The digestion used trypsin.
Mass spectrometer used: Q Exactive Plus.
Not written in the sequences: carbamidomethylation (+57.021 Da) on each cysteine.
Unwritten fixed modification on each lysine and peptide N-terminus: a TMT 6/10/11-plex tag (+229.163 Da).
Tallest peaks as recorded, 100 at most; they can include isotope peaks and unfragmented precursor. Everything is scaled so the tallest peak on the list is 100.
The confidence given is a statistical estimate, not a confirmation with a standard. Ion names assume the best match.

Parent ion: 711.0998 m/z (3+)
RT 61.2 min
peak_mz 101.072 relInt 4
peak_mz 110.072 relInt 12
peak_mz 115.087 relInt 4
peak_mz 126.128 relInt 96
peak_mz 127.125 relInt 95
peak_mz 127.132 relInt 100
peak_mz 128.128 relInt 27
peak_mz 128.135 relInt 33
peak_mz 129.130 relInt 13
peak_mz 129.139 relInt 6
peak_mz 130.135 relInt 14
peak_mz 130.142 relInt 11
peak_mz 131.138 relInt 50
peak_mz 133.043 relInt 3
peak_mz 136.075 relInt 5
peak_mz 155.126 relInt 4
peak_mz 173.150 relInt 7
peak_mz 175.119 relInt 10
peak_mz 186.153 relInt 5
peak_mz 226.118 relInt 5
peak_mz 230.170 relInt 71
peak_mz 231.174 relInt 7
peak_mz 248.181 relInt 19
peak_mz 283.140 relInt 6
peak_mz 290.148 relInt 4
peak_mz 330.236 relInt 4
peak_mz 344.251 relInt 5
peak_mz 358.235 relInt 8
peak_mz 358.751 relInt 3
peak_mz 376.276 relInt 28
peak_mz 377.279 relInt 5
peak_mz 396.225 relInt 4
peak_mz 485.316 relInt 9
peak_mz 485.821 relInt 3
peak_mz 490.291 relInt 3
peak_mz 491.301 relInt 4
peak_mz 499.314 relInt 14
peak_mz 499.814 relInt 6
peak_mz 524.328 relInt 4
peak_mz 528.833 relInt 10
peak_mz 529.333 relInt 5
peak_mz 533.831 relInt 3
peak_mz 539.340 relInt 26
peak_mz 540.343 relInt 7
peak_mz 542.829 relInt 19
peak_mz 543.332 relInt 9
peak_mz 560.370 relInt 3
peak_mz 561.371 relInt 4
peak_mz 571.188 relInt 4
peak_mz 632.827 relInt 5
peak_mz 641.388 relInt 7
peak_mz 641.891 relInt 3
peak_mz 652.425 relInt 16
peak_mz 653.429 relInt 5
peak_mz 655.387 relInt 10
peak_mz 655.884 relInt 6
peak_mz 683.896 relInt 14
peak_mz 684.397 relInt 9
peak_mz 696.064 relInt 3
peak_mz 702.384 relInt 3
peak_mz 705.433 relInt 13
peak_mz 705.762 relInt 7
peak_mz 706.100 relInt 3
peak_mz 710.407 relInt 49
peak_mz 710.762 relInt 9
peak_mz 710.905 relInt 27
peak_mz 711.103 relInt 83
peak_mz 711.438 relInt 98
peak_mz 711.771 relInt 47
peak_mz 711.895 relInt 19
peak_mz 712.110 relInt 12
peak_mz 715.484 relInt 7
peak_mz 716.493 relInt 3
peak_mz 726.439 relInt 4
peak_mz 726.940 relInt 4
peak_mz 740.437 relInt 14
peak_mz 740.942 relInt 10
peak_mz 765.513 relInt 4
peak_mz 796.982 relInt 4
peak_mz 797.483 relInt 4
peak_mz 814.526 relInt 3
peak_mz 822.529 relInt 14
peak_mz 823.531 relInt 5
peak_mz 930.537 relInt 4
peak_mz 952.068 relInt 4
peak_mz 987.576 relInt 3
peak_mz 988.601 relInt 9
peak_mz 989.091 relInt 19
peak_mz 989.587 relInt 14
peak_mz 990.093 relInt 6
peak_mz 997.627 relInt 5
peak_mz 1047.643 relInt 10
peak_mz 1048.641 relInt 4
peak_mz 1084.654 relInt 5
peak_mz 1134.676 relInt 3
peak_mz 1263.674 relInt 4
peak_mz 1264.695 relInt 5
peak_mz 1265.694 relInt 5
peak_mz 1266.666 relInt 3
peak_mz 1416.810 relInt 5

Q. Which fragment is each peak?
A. 376.276 = y1 +K; 539.340 = y2 +Y; 652.425 = y3 +I; 765.513 = y4 +L; 822.529 = y5 +G; 1047.643 = y7 +PQ; 524.328 = y7^2+; 1134.676 = y8 +S; 1416.810 = y11 +PGQ; 715.484 = b2 +QK; 997.627 = b5 +PGQ; 499.314 = b5^2+; 1084.654 = b6 +S; 542.829 = b6^2+; 655.387 = b8^2+ +PQ; 683.896 = b9^2+ +G; 740.437 = b10^2+ +L; 796.982 = b11^2+ +I; 533.831 = b6-H2O^2+; 330.236 = a1; 705.433 = precursor-NH3^3+; 711.103 = precursor^3+; 226.118 = PQ internal; 283.140 = PGQ internal; 396.225 = PQGL internal; 101.072 = immonium Q; 136.075 = immonium Y; 230.170 = tag ion; 126.128 = tag reporter; 127.125 = tag reporter; 127.132 = tag reporter; 128.128 = tag reporter; 128.135 = tag reporter; 129.130 = tag reporter; 129.139 = tag reporter; 130.135 = tag reporter; 130.142 = tag reporter; 131.138 = tag reporter; 231.174 = tag ion isotope; 377.279 = y1 isotope; 499.814 = b5^2+ isotope; 540.343 = y2 isotope; 543.332 = b6^2+ isotope; 653.429 = y3 isotope; 655.884 = b8^2+ isotope; 684.397 = b9^2+ isotope; 705.762 = precursor-NH3^3+ isotope; 706.100 = precursor-NH3^3+ 2nd isotope; 711.438 = precursor^3+ isotope; 711.771 = precursor^3+ 2nd isotope; 712.110 = precursor^3+ 3rd isotope; 716.493 = b2 isotope; 740.942 = b10^2+ isotope; 797.483 = b11^2+ isotope; 823.531 = y5 isotope; 1048.641 = y7 isotope

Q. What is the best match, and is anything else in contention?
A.
* QKPGQSPQGLIYK (almost certain, 99%)

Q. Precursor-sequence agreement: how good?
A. Theoretical m/z = 711.0996, thus error = +0.3 ppm.